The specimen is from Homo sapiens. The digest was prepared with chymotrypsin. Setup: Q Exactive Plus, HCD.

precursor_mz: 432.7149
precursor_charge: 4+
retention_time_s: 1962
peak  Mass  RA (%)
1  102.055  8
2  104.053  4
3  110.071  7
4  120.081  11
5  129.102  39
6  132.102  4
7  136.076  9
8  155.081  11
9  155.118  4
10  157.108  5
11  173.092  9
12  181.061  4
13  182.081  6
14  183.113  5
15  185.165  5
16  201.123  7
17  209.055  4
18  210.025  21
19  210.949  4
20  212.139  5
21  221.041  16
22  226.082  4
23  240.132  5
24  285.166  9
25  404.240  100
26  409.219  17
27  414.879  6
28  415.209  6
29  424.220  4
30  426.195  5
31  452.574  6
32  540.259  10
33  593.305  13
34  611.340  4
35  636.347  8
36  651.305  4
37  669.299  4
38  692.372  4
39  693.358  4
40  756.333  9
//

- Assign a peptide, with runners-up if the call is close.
  ENELRTTKSEMARY
Probability correct: 0.99

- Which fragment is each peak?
  102.055 is a1, 104.053 is immonium M, 136.076 is immonium Y, 182.081 is y1, 226.082 is b2-18, 409.219 is y3, 414.879 is y10^3+, 452.574 is y11^3+, 540.259 is y4, 669.299 is y5, 756.333 is y6

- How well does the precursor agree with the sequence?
  The theoretical value, m/z 432.7150, yields a relative error of -0.2 ppm.

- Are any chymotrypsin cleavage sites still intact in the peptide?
  1, namely after L4.

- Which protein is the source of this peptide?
  Neurofilament light polypeptide (NEFL, P07196), residues 355 to 368.

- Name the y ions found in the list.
  y1, y3, y4, y5, y6, y10 and y11.